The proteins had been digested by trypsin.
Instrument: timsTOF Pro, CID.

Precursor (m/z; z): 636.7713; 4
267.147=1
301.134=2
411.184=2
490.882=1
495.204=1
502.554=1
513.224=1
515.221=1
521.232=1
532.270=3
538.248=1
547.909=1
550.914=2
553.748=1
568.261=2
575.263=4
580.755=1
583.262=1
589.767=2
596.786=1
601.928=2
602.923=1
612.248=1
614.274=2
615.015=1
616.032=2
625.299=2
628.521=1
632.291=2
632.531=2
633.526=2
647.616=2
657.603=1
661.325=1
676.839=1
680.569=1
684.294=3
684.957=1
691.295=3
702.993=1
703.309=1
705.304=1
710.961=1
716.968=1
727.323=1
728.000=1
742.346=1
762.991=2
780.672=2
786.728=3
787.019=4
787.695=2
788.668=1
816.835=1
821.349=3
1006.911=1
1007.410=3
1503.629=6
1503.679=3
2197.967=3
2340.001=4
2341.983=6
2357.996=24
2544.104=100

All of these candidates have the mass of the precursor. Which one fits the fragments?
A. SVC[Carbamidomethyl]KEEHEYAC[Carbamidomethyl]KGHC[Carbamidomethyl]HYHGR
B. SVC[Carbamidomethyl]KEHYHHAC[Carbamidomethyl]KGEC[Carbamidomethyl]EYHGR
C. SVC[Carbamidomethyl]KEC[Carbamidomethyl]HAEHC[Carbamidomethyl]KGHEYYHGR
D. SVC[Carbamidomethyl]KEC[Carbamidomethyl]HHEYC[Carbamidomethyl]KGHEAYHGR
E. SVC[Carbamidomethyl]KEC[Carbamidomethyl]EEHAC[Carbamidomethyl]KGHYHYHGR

B

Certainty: very strong
Peak annotations:
532.27: y4
661.33: y5 +E
821.35: y6 +C[Carbamidomethyl]
411.18: y6++
1007.41: y8 +GE
568.26: y9++ +K
1503.63: y12 +HAC[Carbamidomethyl]
601.93: y14+++ +YH
647.62: y15+++ +H
2197.97: y17 +KE
2358.00: y18 +C[Carbamidomethyl]
521.23: b8++
589.77: b9++ +H
625.30: b10++ +A
705.30: b11++ +C[Carbamidomethyl]
513.22: b12+++ +K
575.26: b14+++ +GE
1006.91: b16++ +C[Carbamidomethyl]E
495.20: y8-H2O++
2340.00: y18-H2O
580.76: b9-H2O++
632.53: precursor-NH3++++
2544.10: precursor